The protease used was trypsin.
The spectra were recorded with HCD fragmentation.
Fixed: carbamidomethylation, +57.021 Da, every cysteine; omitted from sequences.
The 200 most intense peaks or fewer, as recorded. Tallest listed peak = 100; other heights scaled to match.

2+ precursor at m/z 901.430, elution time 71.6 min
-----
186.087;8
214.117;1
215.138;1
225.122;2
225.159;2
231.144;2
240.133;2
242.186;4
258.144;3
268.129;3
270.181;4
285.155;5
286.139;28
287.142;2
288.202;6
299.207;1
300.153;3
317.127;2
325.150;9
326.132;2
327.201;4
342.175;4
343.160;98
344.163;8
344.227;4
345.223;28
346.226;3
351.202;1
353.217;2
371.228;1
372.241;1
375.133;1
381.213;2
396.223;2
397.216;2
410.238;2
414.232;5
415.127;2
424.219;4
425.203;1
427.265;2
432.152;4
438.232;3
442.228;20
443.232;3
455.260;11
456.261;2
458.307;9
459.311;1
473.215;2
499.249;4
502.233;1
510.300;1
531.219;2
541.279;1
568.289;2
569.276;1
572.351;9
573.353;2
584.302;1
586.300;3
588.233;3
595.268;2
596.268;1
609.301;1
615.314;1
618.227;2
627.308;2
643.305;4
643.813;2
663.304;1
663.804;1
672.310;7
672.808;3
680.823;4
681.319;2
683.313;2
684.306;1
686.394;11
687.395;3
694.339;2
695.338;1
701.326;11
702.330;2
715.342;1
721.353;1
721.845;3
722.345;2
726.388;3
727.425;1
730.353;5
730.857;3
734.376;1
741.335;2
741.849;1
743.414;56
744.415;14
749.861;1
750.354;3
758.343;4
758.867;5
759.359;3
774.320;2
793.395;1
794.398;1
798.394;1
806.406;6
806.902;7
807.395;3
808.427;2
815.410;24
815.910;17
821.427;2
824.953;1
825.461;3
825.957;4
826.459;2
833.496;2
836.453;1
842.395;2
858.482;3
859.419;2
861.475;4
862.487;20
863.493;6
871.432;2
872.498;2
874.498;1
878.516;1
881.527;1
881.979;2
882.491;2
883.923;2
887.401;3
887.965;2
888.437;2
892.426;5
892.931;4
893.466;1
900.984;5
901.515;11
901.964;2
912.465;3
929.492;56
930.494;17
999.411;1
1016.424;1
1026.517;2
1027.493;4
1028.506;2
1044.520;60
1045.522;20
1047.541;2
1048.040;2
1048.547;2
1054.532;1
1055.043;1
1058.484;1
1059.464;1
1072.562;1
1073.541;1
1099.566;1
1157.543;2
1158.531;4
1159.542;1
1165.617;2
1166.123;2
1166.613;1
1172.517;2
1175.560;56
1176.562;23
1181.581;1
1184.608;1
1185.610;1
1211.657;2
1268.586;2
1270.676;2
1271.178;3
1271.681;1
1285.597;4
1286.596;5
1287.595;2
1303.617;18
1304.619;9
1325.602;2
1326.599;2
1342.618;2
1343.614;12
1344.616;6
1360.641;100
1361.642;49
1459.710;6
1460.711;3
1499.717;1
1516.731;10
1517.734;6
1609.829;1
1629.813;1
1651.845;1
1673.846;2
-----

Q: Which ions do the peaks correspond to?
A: 288.20 (y2+ +LR); 345.22 (y3+ +G); 458.31 (y4+ +L); 572.35 (y5+ +N); 686.39 (y6+ +N); 743.41 (y7+ +G); 929.49 (y8+ +W); 1044.52 (y9+ +D); 1175.56 (y10+ +M); 1303.62 (y11+ +Q); 1360.64 (y12+ +G); 680.82 (y12++); 1459.71 (y13+ +V); 730.35 (y13++); 1516.73 (y14+ +G); 758.87 (y14++); 1629.81 (y15+ +L); 815.41 (y15++); 286.14 (b2+ +(carb)-EL); 343.16 (b3+ +G); 442.23 (b4+ +V); 499.25 (b5+ +G); 627.31 (b6+ +Q); 758.34 (b7+ +M); 726.39 (y7-NH3+); 912.47 (y8-NH3+); 1026.52 (y9-H2O+); 1027.49 (y9-NH3+); 1157.54 (y10-H2O+); 1158.53 (y10-NH3+); 1285.60 (y11-H2O+); 1286.60 (y11-NH3+); 643.31 (y11-H2O++); 1342.62 (y12-H2O+); 1343.61 (y12-NH3+); 672.31 (y12-NH3++); 721.35 (y13-H2O++); 721.85 (y13-NH3++); 749.86 (y14-H2O++); 750.35 (y14-NH3++); 806.41 (y15-H2O++); 806.90 (y15-NH3++); 268.13 (b2-H2O+); 325.15 (b3-H2O+); 424.22 (b4-H2O+); 609.30 (b6-H2O+); 258.14 (a2+); 414.23 (a4+); 892.43 (precursor-H2O++); 186.09 (internal-GQ); 214.12 (internal-GVG); 270.18 (internal-LGV); 285.16 (internal-VGQ); 317.13 (internal-GQM); 327.20 (internal-LGVG); 342.18 (internal-NNL); 375.13 (internal-QMD); 432.15 (internal-GQMD); 287.14 (b2+ 13C); 344.16 (b3+ 13C); 346.23 (y3+ 13C); 443.23 (b4+ 13C); 459.31 (y4+ 13C); 573.35 (y5+ 13C); 672.81 (y12-NH3++ 13C); 681.32 (y12++ 13C); 687.40 (y6+ 13C); 722.35 (y13-NH3++ 13C); 730.86 (y13++ 13C); 744.42 (y7+ 13C); 815.91 (y15++ 13C); 892.93 (precursor-H2O++ 13C); 930.49 (y8+ 13C); 1045.52 (y9+ 13C); 1159.54 (y10-NH3+ 13C); 1176.56 (y10+ 13C); 1287.60 (y11-NH3+ 13C); 1304.62 (y11+ 13C); 1344.62 (y12-NH3+ 13C); 1361.64 (y12+ 13C); 1460.71 (y13+ 13C); 1517.73 (y14+ 13C)

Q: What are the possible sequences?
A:
1) (carb)-ELGVGQMDWGNNLGLR [very high]